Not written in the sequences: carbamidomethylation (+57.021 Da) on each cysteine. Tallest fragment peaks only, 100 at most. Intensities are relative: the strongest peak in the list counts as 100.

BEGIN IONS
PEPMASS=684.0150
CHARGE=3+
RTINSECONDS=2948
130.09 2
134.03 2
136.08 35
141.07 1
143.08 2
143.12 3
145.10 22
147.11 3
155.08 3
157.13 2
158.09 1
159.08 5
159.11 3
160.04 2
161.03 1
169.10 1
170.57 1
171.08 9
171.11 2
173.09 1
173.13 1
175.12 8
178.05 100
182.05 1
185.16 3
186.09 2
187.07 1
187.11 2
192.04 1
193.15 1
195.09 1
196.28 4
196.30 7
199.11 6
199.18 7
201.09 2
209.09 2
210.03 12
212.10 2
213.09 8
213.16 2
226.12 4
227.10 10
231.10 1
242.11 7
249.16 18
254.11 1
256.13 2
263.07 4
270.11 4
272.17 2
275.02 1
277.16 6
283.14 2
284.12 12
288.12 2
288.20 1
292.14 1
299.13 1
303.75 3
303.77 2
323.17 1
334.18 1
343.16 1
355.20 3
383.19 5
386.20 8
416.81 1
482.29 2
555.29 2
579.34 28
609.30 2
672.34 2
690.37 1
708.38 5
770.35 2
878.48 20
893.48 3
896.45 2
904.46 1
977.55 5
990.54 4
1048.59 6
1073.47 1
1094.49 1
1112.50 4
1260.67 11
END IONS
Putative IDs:
1) YLGTEPEPDAVGLEPGHIR: firm, 99%
Modified residues: none | Matched intensity: 36% | Bonds covered: 11 of 18 | From protein: Sulfurtransferase (TST, F6ULU1) | Protein positions: 236-254 | Organism: Equus caballus | Observed mass: 2049.023 Da | Order not shown by the fragments: Y1-L2, T4-E7, P8-D9, G12-L13, G16-H17
Marked peaks: 175.12 = y1 +R | 288.20 = y2 +I | 482.29 = y4 +GH | 579.34 = y5 +P | 708.38 = y6 +E | 878.48 = y8 +GL | 977.55 = y9 +V | 1048.59 = y10 +A | 1260.67 = y12 +PD | 277.16 = b2 +YL | 334.18 = b3 +G | 1073.47 = b10 | 158.09 = y1-17 | 690.37 = y6-18 | 249.16 = a2 | 270.11 = int. GTE-18 | 284.12 = int. PDA | 288.12 = int. GTE | 292.14 = int. PGH | 343.16 = int. DAVG | 383.19 = int. PDAV | 136.08 = immonium Y

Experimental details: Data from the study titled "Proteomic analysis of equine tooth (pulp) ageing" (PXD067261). Taxonomy: Equus caballus. Sample conditions: material: dental pulp of cheek tooth; extract: guanidine hydrochloride extract. Protease for the digest: trypsin. Instrument used: Q Exactive HF.